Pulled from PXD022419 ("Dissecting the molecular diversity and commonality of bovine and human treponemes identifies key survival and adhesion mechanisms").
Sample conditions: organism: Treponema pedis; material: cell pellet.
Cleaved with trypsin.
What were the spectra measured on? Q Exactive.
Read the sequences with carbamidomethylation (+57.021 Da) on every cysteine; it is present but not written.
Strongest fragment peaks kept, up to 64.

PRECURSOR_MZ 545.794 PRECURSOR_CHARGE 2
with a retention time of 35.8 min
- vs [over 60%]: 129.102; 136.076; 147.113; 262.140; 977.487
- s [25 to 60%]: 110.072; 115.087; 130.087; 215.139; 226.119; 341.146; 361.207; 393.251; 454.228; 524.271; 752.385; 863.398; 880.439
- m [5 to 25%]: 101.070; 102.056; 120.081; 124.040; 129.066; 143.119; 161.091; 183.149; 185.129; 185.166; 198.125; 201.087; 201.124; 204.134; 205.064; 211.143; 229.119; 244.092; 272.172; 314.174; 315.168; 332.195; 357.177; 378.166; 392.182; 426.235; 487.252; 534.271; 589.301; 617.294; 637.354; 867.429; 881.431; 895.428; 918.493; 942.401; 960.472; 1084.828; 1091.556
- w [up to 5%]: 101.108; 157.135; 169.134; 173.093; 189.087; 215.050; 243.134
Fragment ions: 101.070: imm(Q); 101.108: imm(K); 129.102: y1-H2O; 130.087: y1-NH3; 136.076: imm(Y); 147.113: y1; 183.149: a2; 198.125: int PQ-CO; 201.124: int DI-CO; 211.143: b2; 226.119: int PQ; 229.119: int DI; 244.092: int QD; 262.140: y2; 341.146: int PQD; 357.177: int QDI; 361.207: y3; 378.166: int YVD; 392.182: int DIY; 426.235: a4; 454.228: b4; 524.271: y4; 617.294: int PQDIY; 637.354: y5; 752.385: y6; 880.439: y7; 960.472: y8-NH3; 977.487: y8
Best candidate: LPQDIYVDK
Posterior probability: 99%
PTMs: none | Calculated mass: 1089.5706 Da | Bond coverage: 8 of 8 | Source protein: Uncharacterized protein (TPE_1919, S6A0W0) | Residues the ladder does not order: none